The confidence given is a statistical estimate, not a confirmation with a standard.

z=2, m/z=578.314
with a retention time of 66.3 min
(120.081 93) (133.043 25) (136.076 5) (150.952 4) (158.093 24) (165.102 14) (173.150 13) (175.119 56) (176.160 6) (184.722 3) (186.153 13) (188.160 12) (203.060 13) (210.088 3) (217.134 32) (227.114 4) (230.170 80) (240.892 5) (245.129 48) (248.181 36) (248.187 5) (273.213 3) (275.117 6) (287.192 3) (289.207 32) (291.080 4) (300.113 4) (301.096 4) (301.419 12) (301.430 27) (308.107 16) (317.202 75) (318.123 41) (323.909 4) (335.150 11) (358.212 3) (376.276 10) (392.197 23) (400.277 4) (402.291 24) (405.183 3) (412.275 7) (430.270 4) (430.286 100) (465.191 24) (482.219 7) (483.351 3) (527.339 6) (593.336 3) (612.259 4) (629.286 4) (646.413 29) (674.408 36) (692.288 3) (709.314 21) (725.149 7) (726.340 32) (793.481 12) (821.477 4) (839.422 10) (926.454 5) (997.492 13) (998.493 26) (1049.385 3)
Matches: {"[TMT6plex]-SLPFFC[Carbamidomethyl]R": 0.99}
Chemical formula: C51[13C]4H83N12[15N]O12S | Calculated mass: 1154.6109 Da | Explained intensity: 75% | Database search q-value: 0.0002 | Protein: Riboflavin kinase (Rfk, Q8CFV9) | Protein positions: 3-9 | Species: Mus musculus
Fragment assignments:
(120.081 93)(F immonium) (133.043 25)(C(cam) immonium) (136.076 5)(none) (150.952 4)(none) (158.093 24)(y1-NH3) (165.102 14)(none) (173.150 13)(none) (175.119 56)(y1) (176.160 6)(none) (184.722 3)(none) (186.153 13)(none) (188.160 12)(none) (203.060 13)(none) (210.088 3)(none) (217.134 32)(int PF-CO) (227.114 4)(none) (230.170 80)(cleaved tag) (240.892 5)(none) (245.129 48)(int PF) (248.181 36)(none) (248.187 5)(none) (273.213 3)(none) (275.117 6)(none) (287.192 3)(none) (289.207 32)(a1) (291.080 4)(none) (300.113 4)(none) (301.096 4)(none) (301.419 12)(none) (301.430 27)(none) (308.107 16)(int FC[Carbamidomethyl]) (317.202 75)(b1) (318.123 41)(y2-NH3) (323.909 4)(none) (335.150 11)(y2) (358.212 3)(int LPF) (376.276 10)(none) (392.197 23)(int PFF) (400.277 4)(none) (402.291 24)(a2) (405.183 3)(none) (412.275 7)(b2-H2O) (430.270 4)(none) (430.286 100)(b2) (465.191 24)(y3-NH3) (482.219 7)(y3) (483.351 3)(none) (527.339 6)(b3) (593.336 3)(none) (612.259 4)(y4-NH3) (629.286 4)(y4) (646.413 29)(a4) (674.408 36)(b4) (692.288 3)(none) (709.314 21)(y5-NH3) (725.149 7)(none) (726.340 32)(y5) (793.481 12)(a5) (821.477 4)(b5) (839.422 10)(y6) (926.454 5)(none) (997.492 13)(none) (998.493 26)(none) (1049.385 3)(none)

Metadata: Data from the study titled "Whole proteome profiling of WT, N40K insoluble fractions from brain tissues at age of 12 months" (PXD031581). Sample organism: Mus musculus. Sample details: run type: fraction series; material: hippocampus; time: 12 months of age; extract: RIPA-insoluble fraction (8 M urea, 2% SDS); tmt mix: wild type and N40K transgenic; fraction: 33. Digest: trypsin. How were the spectra acquired? On Q Exactive HF, using HCD.